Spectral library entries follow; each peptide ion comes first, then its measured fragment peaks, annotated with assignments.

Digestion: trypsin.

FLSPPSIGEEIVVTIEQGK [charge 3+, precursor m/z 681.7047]
m/z=120.081, I=66 "Imm-F"
m/z=129.096, I=25
m/z=136.076, I=21
m/z=147.112, I=16 "y1"
m/z=159.088, I=11
m/z=183.138, I=14
m/z=185.131, I=21
m/z=187.129, I=38
m/z=201.119, I=41
m/z=203.102, I=19
m/z=215.138, I=18
m/z=229.118, I=16
m/z=233.162, I=21 "a2"
m/z=244.126, I=14
m/z=261.160, I=18 "b2"
m/z=263.113, I=31
m/z=281.169, I=11
m/z=282.164, I=13
m/z=332.195, I=11 "y3"
m/z=454.230, I=22
m/z=461.233, I=13 "y4"
m/z=469.347, I=15
m/z=511.387, I=12
m/z=567.324, I=15
m/z=595.502, I=100
m/z=598.428, I=13
m/z=626.401, I=14
m/z=638.353, I=23
m/z=675.368, I=40 "y6"
m/z=679.505, I=35
m/z=709.385, I=43
m/z=774.442, I=43 "y7"
m/z=822.466, I=28
m/z=873.513, I=25 "y8"
m/z=950.506, I=20
m/z=1016.500, I=14
m/z=1057.519, I=18 "b10"
m/z=1065.552, I=28
m/z=1136.593, I=86
m/z=1695.917, I=11 "y16"
Match confidence: very high, 99%

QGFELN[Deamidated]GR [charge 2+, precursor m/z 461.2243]
m/z=120.081, I=100 "Imm-F"
m/z=129.095, I=52
m/z=136.074, I=16
m/z=147.109, I=18
m/z=168.077, I=24 "b2-H2O"
m/z=169.092, I=12
m/z=171.134, I=14
m/z=173.101, I=11
m/z=175.119, I=23 "y1"
m/z=187.142, I=34
m/z=197.127, I=25
m/z=203.103, I=20
m/z=212.102, I=10
m/z=215.133, I=19
m/z=219.136, I=30
m/z=230.114, I=12
m/z=232.141, I=69 "y2"
m/z=251.150, I=10
m/z=259.140, I=12
m/z=268.164, I=20
m/z=272.172, I=19
m/z=277.118, I=14
m/z=288.146, I=12
m/z=347.169, I=38 "y3"
m/z=385.256, I=20
m/z=432.259, I=18
m/z=522.315, I=47
m/z=522.317, I=28
m/z=571.282, I=23 "y5-H2O"
m/z=579.325, I=76
m/z=589.295, I=39 "y5"
m/z=635.400, I=37
m/z=672.297, I=14 "b6-H2O"
m/z=692.411, I=24
m/z=706.435, I=54
m/z=706.439, I=13
m/z=736.361, I=28 "y6"
m/z=793.379, I=23 "y7"
m/z=807.485, I=79
m/z=903.432, I=60
Match confidence: very high, 99%

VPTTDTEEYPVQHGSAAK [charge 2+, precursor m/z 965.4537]
m/z=101.071, I=6 "Imm-Q"
m/z=110.071, I=5 "Imm-H"
m/z=145.049, I=6
m/z=147.086, I=13
m/z=155.081, I=9
m/z=169.133, I=14 "a2"
m/z=171.091, I=21
m/z=175.118, I=12
m/z=189.087, I=6
m/z=197.127, I=12 "b2"
m/z=199.107, I=10 "int. PT"
m/z=253.132, I=22
m/z=257.196, I=16
m/z=570.303, I=20 "y6"
m/z=744.338, I=11 "b7"
m/z=774.329, I=19
m/z=894.480, I=100 "y9"
m/z=907.419, I=18 "y17-NH3²⁺"
m/z=937.416, I=18
m/z=947.429, I=38
m/z=1057.546, I=37 "y10"
m/z=1186.582, I=25 "y11"
m/z=1285.555, I=13
m/z=1315.614, I=21 "y12"
m/z=1416.658, I=25 "y13"
m/z=1483.682, I=15
m/z=1531.692, I=14 "y14"
m/z=1613.727, I=15
m/z=1733.807, I=12 "y16"
m/z=1743.781, I=33
m/z=1830.847, I=70 "y17"
m/z=1864.856, I=22
m/z=1884.864, I=15
m/z=1910.869, I=57
Match confidence: high, 90%

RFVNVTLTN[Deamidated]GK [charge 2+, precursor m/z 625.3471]
m/z=102.056, I=16
m/z=120.079, I=24 "Imm-F"
m/z=127.075, I=12
m/z=129.100, I=100
m/z=130.076, I=26
m/z=136.075, I=43
m/z=147.110, I=42 "y1"
m/z=169.101, I=28
m/z=171.107, I=30
m/z=175.105, I=11
m/z=187.105, I=12 "y2-NH3"
m/z=199.124, I=12
m/z=201.119, I=18
m/z=201.146, I=13
m/z=204.133, I=39 "y2"
m/z=219.135, I=37
m/z=229.118, I=12
m/z=244.144, I=16
m/z=281.184, I=23
m/z=285.203, I=13
m/z=294.180, I=38
m/z=319.162, I=24 "y3"
m/z=332.161, I=29
m/z=398.238, I=11
m/z=420.212, I=12 "y4"
m/z=451.236, I=18
m/z=457.246, I=15
m/z=479.231, I=14
m/z=554.299, I=30
m/z=607.330, I=28
m/z=699.395, I=11 "b6-H2O"
m/z=717.407, I=12 "b6"
m/z=741.353, I=32
m/z=802.502, I=14 "a7"
m/z=830.495, I=16 "b7"
m/z=931.546, I=16 "b8"
m/z=1046.566, I=39 "b9"
m/z=1103.592, I=11 "b10"
m/z=1231.693, I=36
m/z=1413.701, I=12
Match confidence: very high, 99%